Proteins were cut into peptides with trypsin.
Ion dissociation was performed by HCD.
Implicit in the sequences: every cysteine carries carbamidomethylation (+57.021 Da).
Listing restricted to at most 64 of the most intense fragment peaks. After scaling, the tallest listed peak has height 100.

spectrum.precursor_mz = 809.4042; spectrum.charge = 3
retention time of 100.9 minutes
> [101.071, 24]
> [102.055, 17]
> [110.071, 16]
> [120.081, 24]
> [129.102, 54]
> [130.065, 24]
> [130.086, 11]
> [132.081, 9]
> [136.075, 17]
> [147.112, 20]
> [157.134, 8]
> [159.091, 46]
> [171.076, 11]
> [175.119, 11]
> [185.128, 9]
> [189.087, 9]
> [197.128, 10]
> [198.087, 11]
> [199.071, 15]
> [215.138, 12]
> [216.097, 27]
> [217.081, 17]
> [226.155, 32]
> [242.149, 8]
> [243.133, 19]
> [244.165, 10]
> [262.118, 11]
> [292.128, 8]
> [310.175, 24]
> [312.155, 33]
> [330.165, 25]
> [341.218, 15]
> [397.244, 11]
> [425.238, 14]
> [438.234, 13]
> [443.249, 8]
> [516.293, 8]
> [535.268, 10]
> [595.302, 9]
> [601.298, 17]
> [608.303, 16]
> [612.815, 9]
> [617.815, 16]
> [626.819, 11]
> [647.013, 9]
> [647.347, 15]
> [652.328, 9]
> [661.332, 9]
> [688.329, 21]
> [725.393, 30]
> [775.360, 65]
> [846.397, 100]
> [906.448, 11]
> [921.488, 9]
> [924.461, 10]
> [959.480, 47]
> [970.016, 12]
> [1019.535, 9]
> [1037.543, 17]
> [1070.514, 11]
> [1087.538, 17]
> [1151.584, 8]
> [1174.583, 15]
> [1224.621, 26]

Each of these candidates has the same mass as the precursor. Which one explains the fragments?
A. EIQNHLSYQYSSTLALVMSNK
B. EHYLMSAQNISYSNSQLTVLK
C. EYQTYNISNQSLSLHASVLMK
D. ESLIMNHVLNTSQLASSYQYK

ESLIMNHVLNTSQLASSYQYK, labeled D. Count the b and y ions that match: 2 for A, 1 for B, 1 for C and 16 for D.

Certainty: 0.99
Annotation: y1 at 147.11 | y2 at 310.18 | y3 at 438.23 | y4 at 601.30 | y6 at 775.36 | y7 at 846.40 | y8 at 959.48 | y9 at 1087.54 | b2 at 217.08 | b3 at 330.17 | b4 at 443.25 | b6 at 688.33 | b8 at 924.46 | b9 at 1037.54 | b10 at 1151.58 | b11(2+) at 626.82 | y1-H2O at 129.10 | y1-NH3 at 130.09 | y9-NH3 at 1070.51 | y9-H2O(2+) at 535.27 | b2-H2O at 199.07 | b3-H2O at 312.16 | b4-H2O at 425.24 | b8-H2O at 906.45 | b9-H2O at 1019.54 | b11-H2O(2+) at 617.82 | b12-H2O(2+) at 661.33 | a1 at 102.06 | a2 at 189.09 | int LA-CO at 157.13 | int LA at 185.13 | int NT-H2O at 198.09 | int NT at 216.10 | int QL at 242.15 | int YQ at 292.13 | imm Q at 101.07 | imm H at 110.07 | imm Y at 136.08